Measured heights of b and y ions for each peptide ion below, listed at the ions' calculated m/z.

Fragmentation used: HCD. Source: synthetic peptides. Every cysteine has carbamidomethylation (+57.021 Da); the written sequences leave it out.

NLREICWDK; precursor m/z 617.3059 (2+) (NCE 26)
- 147.113/56 y1
- 228.134/7 b2
- 262.140/47 y2
- 384.235/7 b3
- 448.219/26 y3
- 503.742/3 y7++
- 513.278/10 b4
- 544.253/7 b8++
- 560.284/6 y8++
- 608.250/25 y4
- 626.362/46 b5
- 721.334/9 y5
- 786.393/52 b6
- 850.376/11 y6
- 972.472/44 b7
- 1006.477/7 y7
- 1087.499/100 b8

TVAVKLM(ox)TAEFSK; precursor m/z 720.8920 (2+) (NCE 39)
- 147.113/21 y1
- 201.123/100 b2
- 234.145/37 y2
- 272.160/86 b3
- 371.229/9 b4
- 381.213/26 y3
- 510.256/10 y4
- 535.781/9 y9++
- 581.293/11 y5
- 585.315/2 y10++
- 612.408/4 b6
- 620.834/3 y11++
- 682.341/13 y6
- 829.376/6 y7
- 931.528/1 b9
- 942.460/10 y8
- 1070.555/7 y9
- 1169.623/1 y10
- 1240.661/3 y11

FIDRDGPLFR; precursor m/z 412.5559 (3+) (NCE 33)
- 175.119/24 y1
- 322.187/11 y2
- 430.741/43 y7++
- 435.271/7 y3
- 488.254/100 y8++
- 532.324/6 y4
- 544.796/95 y9++
- 589.346/29 y5
- 704.336/16 b6
- 801.389/5 b7

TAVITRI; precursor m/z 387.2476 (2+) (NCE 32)
- 132.102/2 y1
- 173.092/53 b2
- 272.160/5 b3
- 288.203/3 y2
- 389.251/65 y3
- 502.335/90 y4
- 601.403/100 y5
- 672.440/19 y6

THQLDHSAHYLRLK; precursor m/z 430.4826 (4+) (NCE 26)
- 147.113/37 y1
- 177.132/2 y4+++
- 239.114/87 b2
- 260.197/45 y2
- 298.145/5 b5++
- 343.162/40 b9+++
- 346.726/76 y5++
- 366.675/21 b6++
- 367.172/29 b3
- 375.549/65 y9+++
- 410.191/5 b7++
- 413.891/5 y10+++
- 415.256/23 y6++
- 416.298/31 y3
- 445.709/6 b8++
- 450.774/24 y7++
- 451.586/18 y11+++
- 480.257/13 b4
- 487.244/19 b12+++
- 494.290/100 y8++
- 514.239/52 b9++
- 524.939/24 b13+++
- 529.382/82 y4
- 539.958/58 y13+++
- 562.820/53 y9++
- 595.283/40 b5
- 620.333/18 y10++
- 676.875/19 y11++
- 692.445/73 y5
- 829.504/5 y6
- 890.411/13 b8
- 900.541/5 y7

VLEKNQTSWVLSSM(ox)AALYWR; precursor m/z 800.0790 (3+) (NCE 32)
- 175.119/67 y1
- 213.160/100 b2
- 342.202/14 b3
- 361.198/25 y2
- 507.247/8 y8++
- 524.262/69 y3
- 543.783/14 b9++
- 593.317/14 b10++
- 637.346/53 y4
- 708.383/86 y5
- 712.399/25 b6
- 779.420/94 y6
- 793.395/8 y13++
- 813.446/28 b7
- 900.479/42 b8
- 926.455/28 y7
- 1013.487/50 y8
- 1086.558/56 b9
- 1093.539/33 y18++
- 1100.519/72 y9
- 1185.626/28 b10
- 1213.603/53 y10
- 1312.672/11 y11

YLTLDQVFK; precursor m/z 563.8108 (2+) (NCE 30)
- 147.113/6 y1
- 277.155/24 b2
- 294.181/9 y2
- 375.213/2 y6++
- 378.202/4 b3
- 393.250/4 y3
- 425.737/1 y7++
- 521.308/6 y4
- 636.335/17 y5
- 749.419/19 y6
- 833.440/1 b7
- 850.467/100 y7
- 963.551/12 y8

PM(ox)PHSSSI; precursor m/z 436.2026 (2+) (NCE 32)
- 110.071/12 immonium H
- 132.102/60 y1
- 219.134/83 y2
- 240.107/52 b4++
- 245.095/100 b2
- 283.623/69 b5++
- 306.166/7 y3
- 327.139/38 b6++
- 370.655/26 b7++
- 479.207/76 b4
- 530.257/34 y5
- 566.239/20 b5
- 627.310/65 y6
- 653.271/13 b6
- 740.303/20 b7
- 774.345/13 y7

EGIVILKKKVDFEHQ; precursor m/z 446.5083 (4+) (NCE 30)
- 147.076/51 y1
- 187.071/3 b2
- 284.135/18 y2
- 300.155/3 b3
- 386.880/4 y9+++
- 413.178/4 y3
- 424.575/25 y10+++
- 462.270/81 y11+++
- 495.293/100 y12+++
- 515.769/32 y8++
- 532.987/9 y13+++
- 546.319/16 b14+++
- 551.994/15 y14+++
- 560.246/14 y4
- 579.817/39 y9++
- 636.359/65 y10++
- 675.273/10 y5
- 685.924/2 b12++
- 692.901/24 y11++
- 742.435/14 y12++
- 1030.532/7 y8

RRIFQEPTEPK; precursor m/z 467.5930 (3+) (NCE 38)
- 147.113/43 y1
- 157.108/4 b2++
- 244.166/93 y2
- 286.158/1 y5++
- 287.185/5 b4++
- 313.210/3 b2
- 351.214/22 b5++
- 415.735/100 b6++
- 426.294/1 b3
- 464.262/35 b7++
- 474.256/2 y4
- 514.785/30 b8++
- 571.309/6 y5
- 573.362/6 b4
- 579.307/41 b9++
- 627.833/1 b10++
- 701.421/3 b5
- 830.463/5 b6

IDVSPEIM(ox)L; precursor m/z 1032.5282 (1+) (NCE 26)
- 279.137/5 y2
- 328.187/1 b3
- 392.221/10 y3
- 415.219/5 b4
- 512.271/1 b5
- 618.317/100 y5
- 641.314/16 b6
- 705.349/16 y6
- 754.398/18 b7
- 804.417/2 y7
- 901.434/8 b8

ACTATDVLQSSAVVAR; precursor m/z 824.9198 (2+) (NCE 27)
- 175.119/9 y1
- 232.075/24 b2
- 246.156/21 y2
- 333.123/16 b3
- 345.224/31 y3
- 444.293/15 y4
- 515.330/17 y5
- 602.362/23 y6
- 620.234/17 b6
- 689.394/57 y7
- 719.303/16 b7
- 817.453/69 y8
- 930.537/100 y9
- 1029.605/31 y10
- 1134.510/12 b11
- 1144.632/72 y11
- 1245.680/64 y12
- 1316.717/34 y13
- 1417.765/33 y14

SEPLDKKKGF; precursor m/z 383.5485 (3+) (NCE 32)
- 166.086/17 y1
- 217.082/40 b2
- 223.108/13 y2
- 304.200/14 y5++
- 351.203/39 y3
- 361.713/7 y6++
- 418.255/26 y7++
- 466.782/100 y8++
- 479.298/33 y4
- 607.393/26 y5
- 722.420/52 y6
- 835.504/29 y7